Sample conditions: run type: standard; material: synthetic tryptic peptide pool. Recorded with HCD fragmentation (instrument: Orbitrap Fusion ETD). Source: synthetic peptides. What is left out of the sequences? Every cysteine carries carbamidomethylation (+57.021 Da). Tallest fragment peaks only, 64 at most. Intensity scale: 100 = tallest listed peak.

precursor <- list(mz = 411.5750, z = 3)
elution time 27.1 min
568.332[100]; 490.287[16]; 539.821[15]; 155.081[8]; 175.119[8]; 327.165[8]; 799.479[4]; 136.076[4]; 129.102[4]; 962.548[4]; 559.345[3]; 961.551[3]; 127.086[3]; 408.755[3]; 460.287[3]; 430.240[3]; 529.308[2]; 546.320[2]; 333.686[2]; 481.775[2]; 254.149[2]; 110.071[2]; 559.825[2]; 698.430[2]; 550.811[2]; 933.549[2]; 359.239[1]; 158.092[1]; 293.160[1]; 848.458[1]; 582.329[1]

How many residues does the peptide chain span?
It has 11 residues.

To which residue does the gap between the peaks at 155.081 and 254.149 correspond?
The two peaks differ by 99.068; this matches valine (V), residue mass 99.068.

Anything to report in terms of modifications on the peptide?
Nope.

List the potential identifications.
PGVYTRVTALR (confidence 99%)

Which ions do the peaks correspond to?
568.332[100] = y10^2; 490.287[16] = y8^2; 539.821[15] = y9^2; 155.081[8] = b2; 175.119[8] = y1; 327.165[8] = none; 799.479[4] = y7-NH3; 136.076[4] = imm(Y); 129.102[4] = none; 962.548[4] = y8-NH3; 559.345[3] = none; 961.551[3] = y8-H2O; 127.086[3] = a2; 408.755[3] = y7^2; 460.287[3] = y4; 430.240[3] = none; 529.308[2] = none; 546.320[2] = none; 333.686[2] = none; 481.775[2] = y8-NH3^2; 254.149[2] = b3; 110.071[2] = none; 559.825[2] = none; 698.430[2] = y6-NH3; 550.811[2] = none; 933.549[2] = none; 359.239[1] = y3; 158.092[1] = y1-NH3; 293.160[1] = none; 848.458[1] = none; 582.329[1] = none

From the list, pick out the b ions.
b2 and b3.

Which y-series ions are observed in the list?
y1, y3, y4, y7, y8, y9 and y10.